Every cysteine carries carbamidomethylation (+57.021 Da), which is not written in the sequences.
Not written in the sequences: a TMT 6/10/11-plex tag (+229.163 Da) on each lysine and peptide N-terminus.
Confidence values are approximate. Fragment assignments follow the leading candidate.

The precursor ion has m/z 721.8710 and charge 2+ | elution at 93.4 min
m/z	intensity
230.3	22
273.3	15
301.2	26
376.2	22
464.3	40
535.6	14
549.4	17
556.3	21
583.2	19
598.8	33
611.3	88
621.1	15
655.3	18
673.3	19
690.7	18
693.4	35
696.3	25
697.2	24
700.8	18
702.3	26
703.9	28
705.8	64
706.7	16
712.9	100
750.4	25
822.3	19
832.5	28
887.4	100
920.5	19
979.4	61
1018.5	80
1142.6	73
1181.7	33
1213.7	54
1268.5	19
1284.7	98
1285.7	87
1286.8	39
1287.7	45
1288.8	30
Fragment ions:
m/z 712.9: precursor-H2O++
m/z 887.4: b5+
m/z 611.3: b3+
m/z 1018.5: b6+
m/z 1142.6: y8+
m/z 979.4: y7+
m/z 464.3: b2+
m/z 1181.7: b7+
m/z 832.5: y6+
m/z 702.3: y5-NH3+
m/z 301.2: b1+
m/z 556.3: y4+
m/z 583.2: a3+
m/z 1268.5: b8+
m/z 273.3: a1+
Peptide candidates: {"AYFLYMYSR": 0.99}
Modifications: only the fixed ones; Molecular formula: C67[13C]4H100N13[15N]O16S; Error: +0.5 ppm; Matched intensity: 47%; Protein: Cell division cycle protein 23 homolog (CDC23, Q9UJX2); Location: 114-122; Species: Homo sapiens; Order not shown by the fragments: L4-Y5

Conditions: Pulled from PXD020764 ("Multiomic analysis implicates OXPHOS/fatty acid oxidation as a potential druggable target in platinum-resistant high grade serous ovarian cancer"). Sample origin: Homo sapiens. Recorded for this sample: material: cells; health: high grade serous ovarian cancer; extract: acetyl-lysine peptide enrichment (acetylome); multiplexed conditions: cell line pairs (platinum-sensitive and resistant), carboplatin 8 h, 24 h or vehicle, plus bridge channel. Proteins were digested with trypsin. How were the spectra acquired? On Orbitrap Fusion, using CID. Low-resolution MS/MS; allow 0.5 m/z on fragment masses.